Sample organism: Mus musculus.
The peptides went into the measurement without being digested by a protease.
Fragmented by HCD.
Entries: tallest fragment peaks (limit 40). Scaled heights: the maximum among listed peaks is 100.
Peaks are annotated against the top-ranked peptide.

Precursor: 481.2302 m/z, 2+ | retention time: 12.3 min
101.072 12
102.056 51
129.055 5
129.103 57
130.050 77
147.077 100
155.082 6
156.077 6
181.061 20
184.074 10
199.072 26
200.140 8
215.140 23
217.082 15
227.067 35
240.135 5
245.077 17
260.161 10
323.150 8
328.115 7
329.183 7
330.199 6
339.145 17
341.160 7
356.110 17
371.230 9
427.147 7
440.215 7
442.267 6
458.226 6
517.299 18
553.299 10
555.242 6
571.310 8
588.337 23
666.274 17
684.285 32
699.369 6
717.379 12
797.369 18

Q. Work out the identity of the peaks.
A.
101.072  imm Q
102.056  a1
130.050  y1-NH3
147.077  y1
200.140  internal-AK
217.082  a2
227.067  b2-H2O
245.077  b2
260.161  y2
329.183  internal-EAK
356.110  b3-H2O
371.230  internal-KEL
427.147  b4-H2O
442.267  internal-AKEL
458.226  internal-EAKE
517.299  y4
555.242  b5-H2O
571.310  y5-NH3
588.337  y5
684.285  b6-H2O
699.369  y6-H2O
717.379  y6
797.369  b7-H2O

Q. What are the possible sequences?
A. EDEAKELQ
Posterior probability: 99%
Close rivals: nothing close

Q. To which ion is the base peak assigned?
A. The peak at m/z 147.077 belongs to y1, i.e. the last residue (Q), charge 1+.